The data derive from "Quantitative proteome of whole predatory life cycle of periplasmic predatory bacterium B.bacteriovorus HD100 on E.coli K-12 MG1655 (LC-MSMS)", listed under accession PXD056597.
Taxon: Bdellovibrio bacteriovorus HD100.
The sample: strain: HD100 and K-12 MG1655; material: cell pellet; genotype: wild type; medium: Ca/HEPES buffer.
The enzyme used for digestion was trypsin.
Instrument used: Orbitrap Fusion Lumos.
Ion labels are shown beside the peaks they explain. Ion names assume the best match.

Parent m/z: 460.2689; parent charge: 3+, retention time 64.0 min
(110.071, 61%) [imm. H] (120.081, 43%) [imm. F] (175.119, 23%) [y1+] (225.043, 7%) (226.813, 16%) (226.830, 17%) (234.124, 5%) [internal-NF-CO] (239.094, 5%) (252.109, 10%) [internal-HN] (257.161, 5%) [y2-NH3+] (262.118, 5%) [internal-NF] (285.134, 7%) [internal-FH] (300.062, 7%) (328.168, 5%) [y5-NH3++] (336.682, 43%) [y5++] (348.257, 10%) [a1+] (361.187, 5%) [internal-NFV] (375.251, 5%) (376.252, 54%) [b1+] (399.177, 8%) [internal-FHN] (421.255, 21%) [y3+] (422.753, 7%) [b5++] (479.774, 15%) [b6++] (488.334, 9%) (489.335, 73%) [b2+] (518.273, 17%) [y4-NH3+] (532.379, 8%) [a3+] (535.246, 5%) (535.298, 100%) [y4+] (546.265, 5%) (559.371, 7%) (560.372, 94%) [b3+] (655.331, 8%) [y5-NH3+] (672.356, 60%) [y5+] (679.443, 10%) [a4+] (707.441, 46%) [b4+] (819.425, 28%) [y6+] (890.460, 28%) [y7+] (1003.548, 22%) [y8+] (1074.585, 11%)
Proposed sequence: (tmtpro)-ALAFHNFVR - 99%
Modifications: a TMTpro tag on the N-terminus
Formula: C59[13C]7H100N16[15N]2O14
Precursor error: +0.5 ppm
Explained intensity: 90%
Cleavages seen: 7 of 8
From protein: Cysteine--tRNA ligase (cysS, Q6MKR7)
Organism: Bdellovibrio bacteriovorus
Measured neutral mass: 1377.785 Da
Order not shown by the fragments: F7-V8